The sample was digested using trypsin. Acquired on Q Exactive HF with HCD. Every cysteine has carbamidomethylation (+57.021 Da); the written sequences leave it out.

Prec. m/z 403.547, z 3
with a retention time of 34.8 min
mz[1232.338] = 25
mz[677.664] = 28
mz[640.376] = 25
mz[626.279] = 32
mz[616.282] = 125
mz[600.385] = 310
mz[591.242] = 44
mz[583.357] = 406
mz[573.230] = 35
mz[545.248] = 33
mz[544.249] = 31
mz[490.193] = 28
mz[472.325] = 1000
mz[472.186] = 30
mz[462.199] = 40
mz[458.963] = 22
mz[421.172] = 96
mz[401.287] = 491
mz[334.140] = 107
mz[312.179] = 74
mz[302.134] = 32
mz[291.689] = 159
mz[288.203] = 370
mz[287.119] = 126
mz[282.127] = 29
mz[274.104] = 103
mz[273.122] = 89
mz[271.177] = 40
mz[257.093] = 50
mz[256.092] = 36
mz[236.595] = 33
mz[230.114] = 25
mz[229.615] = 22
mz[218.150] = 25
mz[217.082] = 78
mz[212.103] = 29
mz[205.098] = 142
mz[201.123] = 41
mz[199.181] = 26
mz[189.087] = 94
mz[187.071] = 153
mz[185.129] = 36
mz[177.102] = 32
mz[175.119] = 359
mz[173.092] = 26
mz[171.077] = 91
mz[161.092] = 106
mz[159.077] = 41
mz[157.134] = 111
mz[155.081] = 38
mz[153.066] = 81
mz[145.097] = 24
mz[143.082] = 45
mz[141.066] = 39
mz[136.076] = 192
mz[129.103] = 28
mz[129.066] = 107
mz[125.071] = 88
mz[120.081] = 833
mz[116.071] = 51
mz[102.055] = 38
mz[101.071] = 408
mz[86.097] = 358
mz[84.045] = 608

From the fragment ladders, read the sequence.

With m/z 403.547 and charge 3+, the precursor has a neutral mass of 1207.619 Da.

y series | from C-terminus | start H2O + H+ (19.018):
y1 175.119: +156.101 = R
y2 288.203: +113.084 = L/I
y3 401.287: +113.084 = L/I
y4 472.325: +71.038 = A
y5 600.385: +128.060 = Q
Delta mass, final y ion to intact peptide (MH+): 608.24 = an open gap

Beginning at a proton (1.007), read the b ions from the N-terminus:
b2 205.098: +204.091 = possibly F + G
b3 334.140: +129.042 = E
b4 421.172: +87.032 = S

From b 421.172, y 600.385 and the neutral mass: 188.08 = possibly G + M, or S + T

These singly charged ions give only part of the sequence: <204.091>ES<188.08>QALLR. Each L may be isoleucine.

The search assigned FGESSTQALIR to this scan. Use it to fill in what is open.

FG accounts for the 204.091 gap (calc. 204.090).
ST accounts for the 188.08 gap (calc. 188.080).
Calculated mass 1207.620 Da; observed 1207.619 Da.

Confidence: high, 99%
Annotation: 84.045: Imm-E-H2O | 86.097: Imm-L/I | 101.071: Imm-Q | 102.055: Imm-E | 120.081: Imm-F | 157.134: internal AL-CO | 159.077: internal GE-CO | 161.092: internal ST-CO | 171.077: internal ST-H2O | 175.119: y1 | 177.102: a2 | 185.129: internal AL | 187.071: internal GE | 189.087: internal ST | 205.098: b2 | 212.103: internal TQ-H2O | 217.082: internal ES | 230.114: internal TQ | 256.092: internal GES-H2O | 271.177: y2-NH3 | 274.104: internal GES | 288.203: y2 | 334.140: b3 | 401.287: y3 | 421.172: b4 | 472.325: y4 | 490.193: b5-H2O | 583.357: y5-NH3 | 591.242: b6-H2O | 600.385: y5